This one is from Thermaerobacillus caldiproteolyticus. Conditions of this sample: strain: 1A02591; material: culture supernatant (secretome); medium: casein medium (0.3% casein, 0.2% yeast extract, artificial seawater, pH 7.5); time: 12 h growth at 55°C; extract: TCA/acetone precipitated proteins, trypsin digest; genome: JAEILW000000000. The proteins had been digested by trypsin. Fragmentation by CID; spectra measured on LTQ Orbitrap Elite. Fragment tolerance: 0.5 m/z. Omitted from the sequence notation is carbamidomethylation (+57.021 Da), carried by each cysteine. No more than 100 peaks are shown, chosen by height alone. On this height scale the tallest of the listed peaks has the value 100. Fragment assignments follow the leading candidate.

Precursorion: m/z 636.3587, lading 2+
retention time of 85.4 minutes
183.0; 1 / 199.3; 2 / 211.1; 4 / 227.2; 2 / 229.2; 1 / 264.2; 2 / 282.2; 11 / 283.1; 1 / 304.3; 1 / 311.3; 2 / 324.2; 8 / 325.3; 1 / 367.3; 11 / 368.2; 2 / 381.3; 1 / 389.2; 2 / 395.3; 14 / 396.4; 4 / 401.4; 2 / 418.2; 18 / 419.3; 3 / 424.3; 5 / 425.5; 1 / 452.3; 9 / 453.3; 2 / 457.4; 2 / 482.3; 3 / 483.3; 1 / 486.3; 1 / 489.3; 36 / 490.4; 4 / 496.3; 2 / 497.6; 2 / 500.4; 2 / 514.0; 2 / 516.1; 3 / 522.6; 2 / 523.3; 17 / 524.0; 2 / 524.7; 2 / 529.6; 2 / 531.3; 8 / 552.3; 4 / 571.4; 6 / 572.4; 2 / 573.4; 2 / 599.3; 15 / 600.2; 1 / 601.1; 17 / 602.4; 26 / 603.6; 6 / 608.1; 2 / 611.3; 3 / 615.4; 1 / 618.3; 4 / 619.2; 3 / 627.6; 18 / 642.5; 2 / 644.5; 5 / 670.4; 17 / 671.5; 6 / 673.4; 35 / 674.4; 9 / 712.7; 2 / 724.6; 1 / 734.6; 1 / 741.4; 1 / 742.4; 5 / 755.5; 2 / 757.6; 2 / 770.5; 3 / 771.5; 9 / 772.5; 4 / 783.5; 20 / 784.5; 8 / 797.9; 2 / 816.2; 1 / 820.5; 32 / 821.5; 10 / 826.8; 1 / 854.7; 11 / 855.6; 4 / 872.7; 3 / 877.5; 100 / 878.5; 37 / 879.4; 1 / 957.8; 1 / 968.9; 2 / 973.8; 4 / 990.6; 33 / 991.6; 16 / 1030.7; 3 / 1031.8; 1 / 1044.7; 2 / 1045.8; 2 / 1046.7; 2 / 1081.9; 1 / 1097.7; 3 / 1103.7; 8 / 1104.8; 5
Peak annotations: 418.2 is y3 +NER, 489.3 is y4 +A, 602.4 is y5 +I, 673.4 is y6 +A, 820.5 is y7 +F, 877.5 is y8 +G, 990.6 is y9 +L, 1103.7 is y10 +I, 552.3 is y10^2+, 601.1 is y11^2+ +P, 282.2 is b3 +API, 395.3 is b4 +L, 452.3 is b5 +G, 599.3 is b6 +F, 670.4 is b7 +A, 783.5 is b8 +I, 854.7 is b9 +A, 1097.7 is b11 +NE, 264.2 is b3-18, 367.3 is a4, 424.3 is a5, 571.4 is a6, 755.5 is a8, 627.6 is precursor-18^2+, 396.4 is b4 iso1, 419.3 is y3 iso1, 453.3 is b5 iso1, 490.4 is y4 iso1, 600.2 is b6 iso1, 671.5 is b7 iso1, 674.4 is y6 iso1, 784.5 is b8 iso1, 821.5 is y7 iso1, 855.6 is b9 iso1, 878.5 is y8 iso1, 991.6 is y9 iso1, 1104.8 is y10 iso1
Match: APILGFAIANER
Estimated probability: 99%
Mods: none; Formula: C58H94N16O16; Theoretical neutral mass: 1270.7034 Da; Explained intensity: 77%; From protein: DNA polymerase I (polA, A0A7V9Z4B5); Precursor neutral mass: 1270.703 Da; Order taken from the database: N10-E11